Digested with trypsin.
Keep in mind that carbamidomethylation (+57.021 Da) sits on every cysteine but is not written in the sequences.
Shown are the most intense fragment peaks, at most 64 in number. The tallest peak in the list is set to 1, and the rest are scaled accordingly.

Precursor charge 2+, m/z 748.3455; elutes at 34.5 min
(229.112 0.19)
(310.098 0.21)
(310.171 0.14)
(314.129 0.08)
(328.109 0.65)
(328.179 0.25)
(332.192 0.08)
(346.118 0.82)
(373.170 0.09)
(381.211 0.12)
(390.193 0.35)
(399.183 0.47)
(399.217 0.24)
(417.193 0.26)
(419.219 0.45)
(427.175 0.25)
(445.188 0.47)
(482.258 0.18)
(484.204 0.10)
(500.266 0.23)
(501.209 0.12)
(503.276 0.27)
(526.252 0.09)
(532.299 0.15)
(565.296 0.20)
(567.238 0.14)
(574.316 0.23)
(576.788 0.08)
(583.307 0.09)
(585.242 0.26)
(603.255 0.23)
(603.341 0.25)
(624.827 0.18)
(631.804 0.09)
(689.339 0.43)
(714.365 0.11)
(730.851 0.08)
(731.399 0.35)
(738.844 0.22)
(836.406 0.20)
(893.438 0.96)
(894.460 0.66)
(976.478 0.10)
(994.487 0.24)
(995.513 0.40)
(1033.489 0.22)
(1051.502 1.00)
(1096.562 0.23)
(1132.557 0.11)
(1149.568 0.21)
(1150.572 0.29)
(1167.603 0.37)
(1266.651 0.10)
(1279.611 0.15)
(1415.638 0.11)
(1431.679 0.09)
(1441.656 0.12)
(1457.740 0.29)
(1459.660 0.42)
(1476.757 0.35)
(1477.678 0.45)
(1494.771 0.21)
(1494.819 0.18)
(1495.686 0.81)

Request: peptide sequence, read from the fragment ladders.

Given a precursor m/z of 748.3455 and a charge of 2+, the neutral mass equals 1494.676 Da.

The y series is read from the C-terminus and starts from water plus a proton (19.018):
y? 390.193: +371.175 = an unresolved gap
y? 503.276: +113.083 = L/I
y? 574.316: +71.040 = A
y? 689.339: +115.023 = D
y? 836.406: +147.067 = F
y? 893.438: +57.032 = G
y? 994.487: +101.049 = T
y? 1051.502: +57.015 = G
y? 1150.572: +99.070 = V
y? 1279.611: +129.039 = E
From the final y ion to the whole peptide (MH+): 216.07 = perhaps D + T, or E + S (order unknown)

b fragments, read from the N-terminus, starting with one proton (1.007):
b? 346.118: +345.111 = an unresolved gap
b? 445.188: +99.070 = V
b? 603.255: +158.067 = perhaps A + S, or G + T (order unknown)

Together the steps give [gap 216.07]EVGTGFDAL[gap 371.175], with each open stretch written as its mass. I and L are not distinguished.

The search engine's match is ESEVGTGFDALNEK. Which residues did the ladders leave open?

ES accounts for the 216.07 gap (calc. 216.075).
NEK accounts for the 371.175 gap (calc. 371.180).
Its calculated mass is 1494.684 Da, and the precursor gives 1494.676.

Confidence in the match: 99%
Assignments: 390.193 [y3]; 503.276 [y4]; 574.316 [y5]; 689.339 [y6]; 836.406 [y7]; 893.438 [y8]; 994.487 [y9]; 1051.502 [y10]; 526.252 [y10++]; 1150.572 [y11]; 1279.611 [y12]; 346.118 [b3]; 445.188 [b4]; 603.255 [b6]; 373.170 [y3-NH3]; 976.478 [y9-H2O]; 1033.489 [y10-H2O]; 1132.557 [y11-H2O]; 631.804 [y12-NH3++]; 328.109 [b3-H2O]; 427.175 [b4-H2O]; 484.204 [b5-H2O]; 585.242 [b6-H2O]; 417.193 [a4]; 1495.686 [precursor]